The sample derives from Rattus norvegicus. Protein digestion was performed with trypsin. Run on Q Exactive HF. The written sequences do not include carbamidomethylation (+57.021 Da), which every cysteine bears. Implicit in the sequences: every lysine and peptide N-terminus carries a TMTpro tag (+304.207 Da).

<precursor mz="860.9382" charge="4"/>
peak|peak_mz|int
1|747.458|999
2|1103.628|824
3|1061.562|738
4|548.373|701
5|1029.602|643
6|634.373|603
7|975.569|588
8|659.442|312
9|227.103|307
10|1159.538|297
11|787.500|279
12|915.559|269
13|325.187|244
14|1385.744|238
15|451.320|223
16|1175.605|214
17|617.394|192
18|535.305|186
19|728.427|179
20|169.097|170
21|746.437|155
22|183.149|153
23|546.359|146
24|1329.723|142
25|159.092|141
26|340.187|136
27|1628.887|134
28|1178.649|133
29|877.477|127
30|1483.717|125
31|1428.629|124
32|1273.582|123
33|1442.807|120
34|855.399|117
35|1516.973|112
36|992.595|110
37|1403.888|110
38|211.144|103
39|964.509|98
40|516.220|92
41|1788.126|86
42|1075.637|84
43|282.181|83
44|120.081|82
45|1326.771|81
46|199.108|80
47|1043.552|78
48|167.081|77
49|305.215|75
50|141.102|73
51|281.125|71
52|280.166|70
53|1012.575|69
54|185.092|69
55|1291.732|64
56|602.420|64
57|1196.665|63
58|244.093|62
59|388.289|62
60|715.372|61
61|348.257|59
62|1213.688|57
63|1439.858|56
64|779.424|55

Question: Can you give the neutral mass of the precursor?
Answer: It comes to 3439.724 Da, via (m/z − 1.00728) × 4.

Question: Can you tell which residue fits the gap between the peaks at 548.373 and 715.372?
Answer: The residue mass of serine (S) with phosphorylation is 166.998, which matches the gap of 166.999.

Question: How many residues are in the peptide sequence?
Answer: 25 residues in total.

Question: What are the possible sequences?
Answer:
* TEVLLDQPEIWGSGQPINPSMES(ph)PK [99%]

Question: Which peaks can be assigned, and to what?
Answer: 747.458 is b4+ | 1103.628 is b7+ | 1061.562 is y7-H3PO4+ | 548.373 is y2+ | 634.373 is b3+ | 975.569 is b6+ | 227.103 is internal-PE | 1159.538 is y7+ | 325.187 is internal-PIN | 1385.744 is y10-H3PO4+ | 451.320 is y1+ | 1175.605 is y8-H3PO4+ | 617.394 is y3-H3PO4+ | 535.305 is b2+ | 746.437 is y4-H3PO4+ | 183.149 is internal-PI-CO | 1329.723 is b9+ | 159.092 is imm W | 340.187 is internal-PEI | 1628.887 is b11+ | 877.477 is y5-H3PO4+ | 1483.717 is y10+ | 1273.582 is y8+ | 1442.807 is b10+ | 211.144 is internal-PI | 964.509 is y6-H3PO4+ | 1075.637 is a7+ | 199.108 is internal-PE-CO | 167.081 is internal-PS-H2O | 305.215 is intact tag | 185.092 is internal-PS | 244.093 is internal-DQ | 715.372 is y3+

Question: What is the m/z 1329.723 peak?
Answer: The signal at m/z 1329.723 is annotated b9+: the first 9 residues (TEVLLDQPE), charge 1+.